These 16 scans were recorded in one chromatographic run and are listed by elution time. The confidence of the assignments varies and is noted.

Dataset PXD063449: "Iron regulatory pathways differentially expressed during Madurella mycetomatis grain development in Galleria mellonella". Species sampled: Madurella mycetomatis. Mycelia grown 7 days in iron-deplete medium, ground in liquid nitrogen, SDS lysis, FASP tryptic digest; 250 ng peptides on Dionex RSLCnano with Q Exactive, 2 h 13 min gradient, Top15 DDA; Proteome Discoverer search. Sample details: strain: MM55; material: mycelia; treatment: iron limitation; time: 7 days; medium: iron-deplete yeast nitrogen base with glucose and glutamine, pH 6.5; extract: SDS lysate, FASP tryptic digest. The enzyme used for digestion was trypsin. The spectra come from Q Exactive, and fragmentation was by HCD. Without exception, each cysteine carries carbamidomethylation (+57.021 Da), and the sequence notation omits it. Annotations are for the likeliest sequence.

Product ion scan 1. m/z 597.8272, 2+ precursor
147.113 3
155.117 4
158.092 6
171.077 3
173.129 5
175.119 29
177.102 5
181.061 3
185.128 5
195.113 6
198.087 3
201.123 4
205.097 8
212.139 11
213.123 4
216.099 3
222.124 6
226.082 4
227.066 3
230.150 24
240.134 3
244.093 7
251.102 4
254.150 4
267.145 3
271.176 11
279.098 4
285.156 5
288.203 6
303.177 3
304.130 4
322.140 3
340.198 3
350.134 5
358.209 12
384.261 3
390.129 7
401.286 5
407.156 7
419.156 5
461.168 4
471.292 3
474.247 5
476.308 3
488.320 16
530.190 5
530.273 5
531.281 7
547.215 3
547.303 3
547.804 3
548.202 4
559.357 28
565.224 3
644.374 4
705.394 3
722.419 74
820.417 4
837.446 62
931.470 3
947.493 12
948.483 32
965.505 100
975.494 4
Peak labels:
158.09 → y1-NH3
173.13 → int. SI-CO
175.12 → y1
201.12 → int. SI
212.14 → b2-H2O
213.12 → b2-NH3
216.10 → int. QD-CO
230.15 → b2
244.09 → int. QD
251.10 → int. DY-CO
271.18 → y2-NH3
279.10 → int. DY
288.20 → y2
304.13 → int. YAS-H2O
322.14 → int. YAS
340.20 → b3-H2O
350.13 → int. DYA
358.21 → b3
384.26 → y3-NH3
401.29 → y3
407.16 → int. QDY
471.29 → y4-NH3
474.25 → y8-H2O(2+)
488.32 → y4
547.30 → y9(2+)
547.80 → y9(2+) isotope
559.36 → y5
705.39 → y6-NH3
722.42 → y6
820.42 → y7-NH3
837.45 → y7
947.49 → y8-H2O
948.48 → y8-NH3
965.51 → y8
Rank 1: TKQDYASILR (confidence 0.99)
Calculated mass: 1193.6404 Da
Matched intensity: 80%

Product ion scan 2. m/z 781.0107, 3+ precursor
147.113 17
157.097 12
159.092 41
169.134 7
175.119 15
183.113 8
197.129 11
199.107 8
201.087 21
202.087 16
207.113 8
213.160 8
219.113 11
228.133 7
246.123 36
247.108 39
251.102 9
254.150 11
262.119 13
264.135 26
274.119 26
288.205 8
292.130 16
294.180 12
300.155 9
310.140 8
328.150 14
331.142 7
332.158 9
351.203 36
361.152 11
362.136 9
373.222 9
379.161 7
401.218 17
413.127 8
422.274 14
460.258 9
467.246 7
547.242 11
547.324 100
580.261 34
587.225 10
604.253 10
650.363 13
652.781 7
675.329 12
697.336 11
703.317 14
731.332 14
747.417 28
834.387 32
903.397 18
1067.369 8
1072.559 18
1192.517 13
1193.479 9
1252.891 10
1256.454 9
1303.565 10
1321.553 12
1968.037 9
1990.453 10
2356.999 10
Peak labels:
147.11 → y1
159.09 → Imm-W
228.13 → int. GVA
264.14 → a2
274.12 → b2-H2O
292.13 → b2
300.16 → int. VAE
331.14 → int. SWG
361.15 → b3-H2O
362.14 → b3-NH3
379.16 → b3
413.13 → int. DHC
422.27 → y3
604.25 → b5-H2O
697.34 → y5
703.32 → b6-H2O
834.39 → y6
903.40 → b8-H2O
1192.52 → y9
1321.55 → y10
Rank 1: QYSWGVAEVENEDHCDFKK (confidence 0.90)
Calculated mass: 2340.0117 Da
Matched intensity: 31%

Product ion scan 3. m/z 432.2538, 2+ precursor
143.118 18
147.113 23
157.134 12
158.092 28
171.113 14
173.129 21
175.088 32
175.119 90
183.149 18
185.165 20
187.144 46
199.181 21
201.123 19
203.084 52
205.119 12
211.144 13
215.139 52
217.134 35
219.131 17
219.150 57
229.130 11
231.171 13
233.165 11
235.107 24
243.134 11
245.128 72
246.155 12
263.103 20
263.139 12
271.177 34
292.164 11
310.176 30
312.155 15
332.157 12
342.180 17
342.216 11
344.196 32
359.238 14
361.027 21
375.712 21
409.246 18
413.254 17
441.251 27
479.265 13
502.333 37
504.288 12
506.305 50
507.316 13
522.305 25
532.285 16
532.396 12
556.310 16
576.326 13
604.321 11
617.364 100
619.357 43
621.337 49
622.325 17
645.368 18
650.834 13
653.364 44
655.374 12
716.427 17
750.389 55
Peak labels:
147.11 → y1
183.15 → a2
211.14 → b2
292.16 → y2-H2O
310.18 → y2
375.71 → y6(2+)
409.25 → y3
556.31 → y4
653.36 → y5
Rank 1: IPPFVYK (confidence 0.90)
Calculated mass: 862.4953 Da
Matched intensity: 12%

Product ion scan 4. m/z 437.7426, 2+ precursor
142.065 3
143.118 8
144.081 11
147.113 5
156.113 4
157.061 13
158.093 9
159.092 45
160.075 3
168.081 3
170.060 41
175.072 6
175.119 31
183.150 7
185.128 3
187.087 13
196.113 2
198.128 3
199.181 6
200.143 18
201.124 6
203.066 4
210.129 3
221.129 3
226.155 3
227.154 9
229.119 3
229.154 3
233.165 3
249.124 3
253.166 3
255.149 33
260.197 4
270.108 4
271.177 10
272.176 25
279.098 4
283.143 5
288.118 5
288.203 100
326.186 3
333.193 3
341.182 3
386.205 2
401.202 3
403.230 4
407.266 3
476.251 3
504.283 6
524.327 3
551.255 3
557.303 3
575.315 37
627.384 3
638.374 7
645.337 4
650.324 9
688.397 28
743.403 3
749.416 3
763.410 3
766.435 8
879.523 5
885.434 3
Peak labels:
158.09 → y1-NH3
159.09 → Imm-W
175.12 → y1
185.13 → int. LA
201.12 → int. DL-CO
229.12 → int. DL
270.11 → int. ATD-H2O
271.18 → y2-NH3
272.18 → a2
288.12 → int. ATD
288.20 → y2
386.21 → y3-NH3
401.20 → int. LATD
403.23 → y3
504.28 → y4
557.30 → y5-H2O
575.32 → y5
688.40 → y6
Rank 1: WLATDLR (confidence 0.99)
Calculated mass: 873.4709 Da
Matched intensity: 53%

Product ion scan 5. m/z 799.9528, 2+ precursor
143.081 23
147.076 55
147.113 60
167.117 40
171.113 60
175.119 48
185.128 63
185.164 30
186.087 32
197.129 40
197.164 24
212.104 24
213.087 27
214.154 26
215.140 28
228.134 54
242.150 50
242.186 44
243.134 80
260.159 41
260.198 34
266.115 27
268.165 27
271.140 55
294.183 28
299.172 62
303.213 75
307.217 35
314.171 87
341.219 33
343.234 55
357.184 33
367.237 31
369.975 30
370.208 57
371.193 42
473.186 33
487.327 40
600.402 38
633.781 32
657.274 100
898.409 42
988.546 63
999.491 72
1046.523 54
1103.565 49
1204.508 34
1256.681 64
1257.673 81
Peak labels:
147.11 → y1
242.19 → b2
260.20 → y2
341.22 → int. IQV
343.23 → b3
473.19 → int. DEDI
487.33 → y4
600.40 → y5
657.27 → int. PLSDED
999.49 → b9
1046.52 → y9
1256.68 → y11
Rank 1: KITPLSDEDIQVLK (confidence 0.99)
Calculated mass: 1597.8927 Da
Matched intensity: 28%

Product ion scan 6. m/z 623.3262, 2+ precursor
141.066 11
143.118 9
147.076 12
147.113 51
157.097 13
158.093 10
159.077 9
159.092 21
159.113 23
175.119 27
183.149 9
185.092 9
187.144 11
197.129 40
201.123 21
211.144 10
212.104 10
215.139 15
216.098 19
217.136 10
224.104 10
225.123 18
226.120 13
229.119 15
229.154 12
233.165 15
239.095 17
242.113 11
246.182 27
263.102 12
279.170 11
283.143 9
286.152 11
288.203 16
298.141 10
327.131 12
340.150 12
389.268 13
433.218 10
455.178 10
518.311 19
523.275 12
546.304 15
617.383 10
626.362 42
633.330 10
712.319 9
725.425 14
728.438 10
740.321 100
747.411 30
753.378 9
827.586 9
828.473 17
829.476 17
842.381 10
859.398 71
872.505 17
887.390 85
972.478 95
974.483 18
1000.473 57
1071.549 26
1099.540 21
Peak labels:
147.11 → y1
197.13 → a2
225.12 → b2
229.15 → y2-NH3
246.18 → y2
340.15 → b3
433.22 → int. ERF
455.18 → b4
546.30 → int. ERFI
740.32 → b6
859.40 → a7
887.39 → b7
972.48 → a8
1000.47 → b8
1071.55 → a9
1099.54 → b9
Rank 1: [-17.0265]-QLDDERFIVK (confidence 0.99)
Calculated mass: 1244.6401 Da
Matched intensity: 49%

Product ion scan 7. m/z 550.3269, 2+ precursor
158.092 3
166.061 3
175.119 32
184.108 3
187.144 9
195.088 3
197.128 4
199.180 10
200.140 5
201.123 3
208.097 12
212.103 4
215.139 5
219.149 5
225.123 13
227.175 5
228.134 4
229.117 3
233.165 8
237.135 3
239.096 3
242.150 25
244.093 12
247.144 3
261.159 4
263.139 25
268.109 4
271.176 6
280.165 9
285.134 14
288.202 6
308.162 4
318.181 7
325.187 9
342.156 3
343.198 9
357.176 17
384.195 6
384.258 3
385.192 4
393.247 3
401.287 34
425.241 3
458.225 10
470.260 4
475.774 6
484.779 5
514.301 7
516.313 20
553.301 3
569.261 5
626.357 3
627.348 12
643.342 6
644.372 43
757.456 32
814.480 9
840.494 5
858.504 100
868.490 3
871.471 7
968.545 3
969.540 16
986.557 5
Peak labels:
158.09 → y1-NH3
175.12 → y1
187.14 → int. TI-CO
197.13 → int. TI-H2O
199.18 → int. LI-CO
201.12 → int. DL-CO
215.14 → int. TI
225.12 → b2-NH3
227.18 → int. LI
229.12 → int. DL
242.15 → b2
244.09 → int. QD
271.18 → y2-NH3
288.20 → y2
325.19 → b3-H2O
343.20 → b3
357.18 → int. IQD
384.26 → y3-NH3
401.29 → y3
458.23 → int. TIQD
470.26 → int. IQDL
484.78 → y8-H2O(2+)
516.31 → y4
626.36 → y5-H2O
627.35 → y5-NH3
644.37 → y5
757.46 → y6
840.49 → y7-H2O
858.50 → y7
968.55 → y8-H2O
969.54 → y8-NH3
986.56 → y8
Rank 1: LQTIQDLIR (confidence 0.99)
Calculated mass: 1098.6397 Da
Matched intensity: 71%

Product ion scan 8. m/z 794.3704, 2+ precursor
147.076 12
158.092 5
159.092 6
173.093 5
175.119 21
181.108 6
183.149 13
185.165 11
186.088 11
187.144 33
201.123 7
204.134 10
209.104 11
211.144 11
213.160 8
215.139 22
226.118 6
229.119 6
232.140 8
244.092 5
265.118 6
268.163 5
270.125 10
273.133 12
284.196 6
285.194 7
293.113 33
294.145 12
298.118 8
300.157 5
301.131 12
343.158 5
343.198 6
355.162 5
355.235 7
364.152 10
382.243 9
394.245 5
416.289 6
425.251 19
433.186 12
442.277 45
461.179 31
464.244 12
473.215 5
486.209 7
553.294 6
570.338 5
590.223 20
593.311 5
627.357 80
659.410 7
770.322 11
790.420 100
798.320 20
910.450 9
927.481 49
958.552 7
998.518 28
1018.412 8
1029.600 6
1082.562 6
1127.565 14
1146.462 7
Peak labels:
158.09 → y1-NH3
159.09 → Imm-W
175.12 → y1
181.11 → int. AH-CO
183.15 → int. PL-CO
186.09 → int. GQ
209.10 → int. AH
211.14 → int. PL
226.12 → int. QP
232.14 → y2
265.12 → int. YE-CO
270.13 → a2
273.13 → int. HY-CO
293.11 → int. YE
298.12 → b2
301.13 → int. HY
364.15 → int. YEA
425.25 → y4-NH3
433.19 → a3
442.28 → y4
461.18 → b3
464.24 → y8(2+)
486.21 → int. HYGQ
570.34 → y5
590.22 → b4
627.36 → y6
770.32 → a6
790.42 → y7
798.32 → b6
910.45 → y8-NH3
927.48 → y8
998.52 → y9
1018.41 → b8
1127.57 → y10
1146.46 → b9
Rank 1: [-17.0265]-QWYEAHYGQPLGR (confidence 0.99)
Calculated mass: 1586.7266 Da
Matched intensity: 74%
Apparently also in the isolation window: TIVENAGLEGSVVIGK (2+), giving y2 204.13, b2 215.14, y4 416.29, y7 659.41, y10 958.55, y11 1029.60

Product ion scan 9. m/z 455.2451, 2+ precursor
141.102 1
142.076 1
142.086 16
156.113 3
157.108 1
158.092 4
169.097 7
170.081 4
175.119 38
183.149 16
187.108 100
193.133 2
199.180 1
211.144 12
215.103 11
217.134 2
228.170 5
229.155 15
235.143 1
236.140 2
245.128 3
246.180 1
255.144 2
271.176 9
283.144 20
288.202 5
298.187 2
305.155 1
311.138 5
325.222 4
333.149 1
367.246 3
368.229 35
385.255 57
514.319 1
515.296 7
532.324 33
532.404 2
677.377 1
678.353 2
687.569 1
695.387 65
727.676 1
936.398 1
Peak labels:
157.11 → y1-H2O
158.09 → y1-NH3
175.12 → y1
183.15 → int. PL-CO
187.11 → a2
211.14 → int. PL
215.10 → b2
217.13 → int. FP-CO
245.13 → int. FP
271.18 → y2-NH3
283.14 → int. YF-CO
288.20 → y2
311.14 → int. YF
367.25 → y3-H2O
368.23 → y3-NH3
385.26 → y3
515.30 → y4-NH3
532.32 → y4
695.39 → y5
Rank 1: DVYFPLR (confidence 0.99)
Calculated mass: 908.4756 Da
Matched intensity: 84%

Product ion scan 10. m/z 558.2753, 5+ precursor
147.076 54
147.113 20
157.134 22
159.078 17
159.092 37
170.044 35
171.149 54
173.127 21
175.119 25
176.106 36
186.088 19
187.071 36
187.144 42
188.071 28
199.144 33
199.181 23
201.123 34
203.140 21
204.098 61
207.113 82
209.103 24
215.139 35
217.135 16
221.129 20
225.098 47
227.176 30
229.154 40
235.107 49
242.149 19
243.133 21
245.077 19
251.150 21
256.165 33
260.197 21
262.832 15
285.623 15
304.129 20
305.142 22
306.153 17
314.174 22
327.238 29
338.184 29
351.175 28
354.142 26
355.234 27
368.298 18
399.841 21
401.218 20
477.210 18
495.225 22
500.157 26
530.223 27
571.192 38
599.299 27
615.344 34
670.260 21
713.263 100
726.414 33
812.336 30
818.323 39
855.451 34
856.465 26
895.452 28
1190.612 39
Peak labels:
147.11 → y1
187.14 → y3(2+)
260.20 → y2
351.18 → b4
713.26 → b7
726.41 → y6
812.34 → b8
855.45 → y7
1190.61 → y10
Rank 1: AAAHSCDVFTTVSHITAYESEHLLK (confidence 0.90)
Calculated mass: 2786.3334 Da
Matched intensity: 18%

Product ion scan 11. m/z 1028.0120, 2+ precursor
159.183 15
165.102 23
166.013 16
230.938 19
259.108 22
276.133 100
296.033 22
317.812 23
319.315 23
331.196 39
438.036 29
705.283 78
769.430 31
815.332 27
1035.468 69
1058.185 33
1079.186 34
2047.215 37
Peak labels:
259.11 → b2-NH3
276.13 → b2
331.20 → y3
1035.47 → y11
Rank 1: FQIIGVAYQPGGSAGYDPSK (confidence 0.60) or something unlisted (confidence 0.40)

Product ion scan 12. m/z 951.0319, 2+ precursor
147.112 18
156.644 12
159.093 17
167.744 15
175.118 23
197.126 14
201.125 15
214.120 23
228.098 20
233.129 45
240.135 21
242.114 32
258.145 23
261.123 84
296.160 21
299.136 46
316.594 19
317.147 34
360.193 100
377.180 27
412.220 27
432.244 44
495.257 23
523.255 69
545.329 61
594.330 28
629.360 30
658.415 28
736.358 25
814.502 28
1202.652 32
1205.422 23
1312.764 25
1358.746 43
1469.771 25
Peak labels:
147.11 → y1
240.14 → b3-H2O
258.15 → b3
317.15 → int. GSTA
412.22 → b5-H2O
432.24 → y4
545.33 → y5
658.42 → y6
814.50 → y8
1202.65 → y12
1358.75 → y14
Rank 1: LGSTAIGVATSEGVILGVEK (confidence 0.90)
Calculated mass: 1900.0517 Da
Matched intensity: 32%

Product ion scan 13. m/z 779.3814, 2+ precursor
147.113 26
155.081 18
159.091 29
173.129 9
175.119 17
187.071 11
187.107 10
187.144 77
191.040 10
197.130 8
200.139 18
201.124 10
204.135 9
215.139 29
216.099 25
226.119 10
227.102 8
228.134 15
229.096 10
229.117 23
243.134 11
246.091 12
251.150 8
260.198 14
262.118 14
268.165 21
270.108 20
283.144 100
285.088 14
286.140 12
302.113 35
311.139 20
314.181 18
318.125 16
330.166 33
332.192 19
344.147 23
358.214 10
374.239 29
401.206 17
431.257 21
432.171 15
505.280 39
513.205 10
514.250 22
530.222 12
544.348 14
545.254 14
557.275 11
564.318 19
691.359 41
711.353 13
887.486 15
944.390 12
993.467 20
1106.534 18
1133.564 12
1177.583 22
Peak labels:
147.11 → y1
159.09 → Imm-W
260.20 → y2
283.14 → a2
311.14 → b2
374.24 → y3
432.17 → int. WMN
505.28 → y4
545.25 → int. NIWM
691.36 → y5
Rank 1: YFNTNNIWMNLK (confidence 0.99)
Calculated mass: 1556.7446 Da
Matched intensity: 28%

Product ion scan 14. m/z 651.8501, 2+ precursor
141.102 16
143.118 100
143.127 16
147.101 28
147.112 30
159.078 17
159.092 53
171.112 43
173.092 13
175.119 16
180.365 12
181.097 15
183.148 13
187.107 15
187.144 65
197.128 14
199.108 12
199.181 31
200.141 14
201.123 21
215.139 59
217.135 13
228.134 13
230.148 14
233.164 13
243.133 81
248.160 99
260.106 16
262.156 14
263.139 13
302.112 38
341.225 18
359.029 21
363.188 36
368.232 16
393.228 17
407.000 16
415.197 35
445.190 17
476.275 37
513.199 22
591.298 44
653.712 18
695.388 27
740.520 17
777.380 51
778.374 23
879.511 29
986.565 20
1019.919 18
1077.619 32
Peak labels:
143.12 → a2
147.11 → y1
159.09 → Imm-W
171.11 → b2
230.15 → y2-H2O
248.16 → y2
363.19 → y3
415.20 → int. LWD
445.19 → int. DLDT
476.28 → y4
591.30 → y5
777.38 → y6
Rank 1: GIIELWDLDTK (confidence 0.99)
Calculated mass: 1301.6867 Da
Matched intensity: 39%

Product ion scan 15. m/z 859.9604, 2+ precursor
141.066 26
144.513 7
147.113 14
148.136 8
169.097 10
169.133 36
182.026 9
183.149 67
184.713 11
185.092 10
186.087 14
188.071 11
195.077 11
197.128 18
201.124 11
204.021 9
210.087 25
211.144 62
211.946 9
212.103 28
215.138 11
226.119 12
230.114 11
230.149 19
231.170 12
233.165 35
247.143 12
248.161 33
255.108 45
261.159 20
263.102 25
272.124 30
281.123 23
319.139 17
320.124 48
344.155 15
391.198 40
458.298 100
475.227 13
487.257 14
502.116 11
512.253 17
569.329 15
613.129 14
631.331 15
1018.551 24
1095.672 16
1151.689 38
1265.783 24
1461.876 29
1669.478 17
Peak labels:
147.11 → y1
186.09 → b3
212.10 → int. ASA-H2O
230.11 → int. ASA
230.15 → y2-H2O
248.16 → y2
255.11 → b4-H2O
319.14 → int. FGN
344.16 → b5
458.30 → y4
487.26 → int. FLEP
569.33 → y5-H2O
1018.55 → y9
Rank 1: GGASAPLFGNFLEPLTK (confidence 0.90)
Calculated mass: 1717.9039 Da
Matched intensity: 30%

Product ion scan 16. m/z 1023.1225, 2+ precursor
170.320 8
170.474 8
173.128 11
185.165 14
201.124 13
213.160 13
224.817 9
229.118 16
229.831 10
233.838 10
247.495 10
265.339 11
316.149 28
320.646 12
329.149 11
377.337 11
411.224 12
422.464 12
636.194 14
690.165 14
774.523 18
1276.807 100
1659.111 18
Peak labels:
185.17 → a2
213.16 → b2
316.15 → int. SID
1276.81 → y12
Rank 1: IVSIDLQPISPLPGIITLR (confidence 0.60) or something unlisted (confidence 0.40)